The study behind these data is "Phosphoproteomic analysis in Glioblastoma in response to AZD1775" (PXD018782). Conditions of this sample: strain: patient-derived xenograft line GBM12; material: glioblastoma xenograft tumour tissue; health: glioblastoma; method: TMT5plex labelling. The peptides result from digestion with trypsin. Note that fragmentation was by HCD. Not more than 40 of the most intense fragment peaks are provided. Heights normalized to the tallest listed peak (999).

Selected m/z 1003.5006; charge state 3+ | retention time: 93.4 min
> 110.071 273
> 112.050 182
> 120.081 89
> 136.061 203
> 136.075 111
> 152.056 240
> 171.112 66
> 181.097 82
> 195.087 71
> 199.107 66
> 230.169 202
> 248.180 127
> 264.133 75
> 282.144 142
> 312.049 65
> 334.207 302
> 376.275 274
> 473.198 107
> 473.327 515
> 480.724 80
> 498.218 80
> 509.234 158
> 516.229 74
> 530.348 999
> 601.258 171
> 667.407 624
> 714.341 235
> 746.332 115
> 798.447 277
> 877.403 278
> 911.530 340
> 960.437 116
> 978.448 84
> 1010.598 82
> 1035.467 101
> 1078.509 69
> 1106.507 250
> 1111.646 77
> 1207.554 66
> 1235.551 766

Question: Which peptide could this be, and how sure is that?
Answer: [TMT6plex]-Y[Phospho]QLYTGAEPTTSEFTVLMHGPK[TMT6plex]
Reliability: firm

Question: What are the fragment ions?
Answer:
110.07: imm. H
120.08: imm. F
136.08: imm. Y
171.11: internal PT-CO
181.10: internal PT-H2O
195.09: internal HG
199.11: internal PT
230.17: intact tag
334.21: y4++
376.28: y1+
473.20: b1+
473.33: y2+
516.23: internal PTTSE
530.35: y3+
601.26: b2+
667.41: y4+
714.34: b3+
798.45: y5+
877.40: b4+
911.53: y6+
960.44: b5-H2O+
978.45: b5+
1010.60: y7+
1035.47: b6+
1078.51: a7+
1106.51: b7+
1111.65: y8+
1207.55: a8+
1235.55: b8+

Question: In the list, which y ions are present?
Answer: y1, y2, y3, y4, y5, y6, y7 and y8.

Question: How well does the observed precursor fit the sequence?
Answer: Calculated m/z 1003.5009 implies an error of -0.3 ppm.

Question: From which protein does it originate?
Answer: Sarcalumenin (SRL, Q86TD4), residues 121 to 142.

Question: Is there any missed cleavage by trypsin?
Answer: There are none.